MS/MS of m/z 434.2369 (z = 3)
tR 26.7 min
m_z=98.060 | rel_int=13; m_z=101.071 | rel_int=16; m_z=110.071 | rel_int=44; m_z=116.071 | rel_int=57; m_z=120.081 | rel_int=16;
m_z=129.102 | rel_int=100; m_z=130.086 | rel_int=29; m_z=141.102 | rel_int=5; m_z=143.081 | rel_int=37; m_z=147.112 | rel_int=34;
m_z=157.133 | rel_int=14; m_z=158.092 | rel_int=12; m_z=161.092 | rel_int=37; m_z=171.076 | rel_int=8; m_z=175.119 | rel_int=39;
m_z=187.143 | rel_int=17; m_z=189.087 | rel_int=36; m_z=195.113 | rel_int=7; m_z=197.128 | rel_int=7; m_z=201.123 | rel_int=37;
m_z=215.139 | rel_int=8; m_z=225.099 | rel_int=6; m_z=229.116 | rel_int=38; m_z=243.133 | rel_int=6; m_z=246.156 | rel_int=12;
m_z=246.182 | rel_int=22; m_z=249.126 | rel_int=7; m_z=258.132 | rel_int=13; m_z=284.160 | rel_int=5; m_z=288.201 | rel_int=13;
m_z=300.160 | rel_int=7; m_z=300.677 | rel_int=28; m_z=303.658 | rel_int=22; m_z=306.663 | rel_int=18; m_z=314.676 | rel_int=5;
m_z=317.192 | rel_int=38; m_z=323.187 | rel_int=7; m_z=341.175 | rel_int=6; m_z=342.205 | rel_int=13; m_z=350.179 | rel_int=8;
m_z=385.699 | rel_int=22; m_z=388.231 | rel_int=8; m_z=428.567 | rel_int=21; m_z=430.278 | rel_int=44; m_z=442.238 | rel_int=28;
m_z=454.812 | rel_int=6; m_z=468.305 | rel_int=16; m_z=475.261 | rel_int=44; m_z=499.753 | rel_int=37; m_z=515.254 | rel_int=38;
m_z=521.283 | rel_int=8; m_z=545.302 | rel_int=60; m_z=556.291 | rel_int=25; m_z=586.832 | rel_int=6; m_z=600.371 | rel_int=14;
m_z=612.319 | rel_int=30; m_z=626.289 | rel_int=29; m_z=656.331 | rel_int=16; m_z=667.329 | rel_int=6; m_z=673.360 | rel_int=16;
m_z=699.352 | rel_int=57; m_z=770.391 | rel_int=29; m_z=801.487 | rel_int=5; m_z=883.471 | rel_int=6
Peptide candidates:
  RDKDLQDLAAR: 99%
Modifications: none | Chemical formula: C53H93N19O19 | Calculated monoisotopic mass: 1299.6895 Da | Precursor mass error: -0.5 ppm | Bond coverage: 7 of 10 | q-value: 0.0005 | Neutral mass: 1299.689 Da | Order taken from the database: R1-D4
Marked peaks:
- imm. Q, 101.071
- y1-NH3, 158.092
- y1, 175.119
- y2, 246.156
- b4-H2O++, 249.126
- b4++, 258.132
- b5++, 314.676
- y3, 317.192
- precursor-NH3+++, 428.567
- y4, 430.278
- y8-H2O++, 442.238
- b4, 515.254
- y5, 545.302
- y6-NH3, 656.331
- y6, 673.360
- y8-H2O, 883.471

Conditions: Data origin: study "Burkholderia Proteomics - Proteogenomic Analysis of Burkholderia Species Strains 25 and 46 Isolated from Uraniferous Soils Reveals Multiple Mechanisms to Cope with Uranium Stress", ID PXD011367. Sample source (organism): Burkholderia sp. H5.7(2011). The sample: strain: SRS-46; genome: SAMN08567954; material: cells; treatment: untreated (no uranium); dose: 0 µM uranium; time: 1 day; medium: 4 M medium with 0.04% yeast extract. Protease used: trypsin. Source instrument: Q Exactive.